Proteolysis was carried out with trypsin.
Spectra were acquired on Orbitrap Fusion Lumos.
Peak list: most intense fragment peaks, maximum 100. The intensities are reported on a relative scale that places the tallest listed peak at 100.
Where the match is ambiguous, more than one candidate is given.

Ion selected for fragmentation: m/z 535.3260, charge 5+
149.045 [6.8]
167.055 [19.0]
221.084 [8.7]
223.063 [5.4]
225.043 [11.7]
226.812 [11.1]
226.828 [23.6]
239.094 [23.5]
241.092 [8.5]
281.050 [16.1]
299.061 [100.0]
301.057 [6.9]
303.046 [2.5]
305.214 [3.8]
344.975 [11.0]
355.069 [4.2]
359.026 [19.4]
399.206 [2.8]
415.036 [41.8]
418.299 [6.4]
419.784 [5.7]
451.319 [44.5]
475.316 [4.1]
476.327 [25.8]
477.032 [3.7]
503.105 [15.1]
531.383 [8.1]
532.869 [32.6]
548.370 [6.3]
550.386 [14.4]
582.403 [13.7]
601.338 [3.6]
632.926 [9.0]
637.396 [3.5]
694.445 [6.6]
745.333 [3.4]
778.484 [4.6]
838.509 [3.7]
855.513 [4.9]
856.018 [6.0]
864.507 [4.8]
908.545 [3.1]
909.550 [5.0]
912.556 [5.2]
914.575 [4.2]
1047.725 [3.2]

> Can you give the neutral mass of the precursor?
2671.594 Da. Working: subtract the proton mass 1.00728 from the m/z, then multiply by 5.

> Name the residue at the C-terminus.
Lysine [K].

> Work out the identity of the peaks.
y1 +K[TMTpro] (451.32); y2 +V (550.39); y5 +ENA (864.51); b2^2+ +[TMTpro]-K[TMTpro]T (419.78); b3^2+ +L (476.33); b4^2+ +L (532.87); b5^2+ +V (582.40); b6^2+ +T (632.93); b11^2+ (855.51); intact tag (305.21); b11^2+ isotope (856.02)

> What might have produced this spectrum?
[TMTpro]-K[TMTpro]TLLVTTGSEAVENAVK[TMTpro]
ID confidence: high
Lower-ranked matches: none

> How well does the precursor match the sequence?
Error -0.2 ppm vs. calculated m/z 535.3261.

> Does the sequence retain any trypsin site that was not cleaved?
Uncut after K1; total 1.

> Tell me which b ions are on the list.
b2, b3, b4, b5, b6 and b11.

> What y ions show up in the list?
y1, y2 and y5.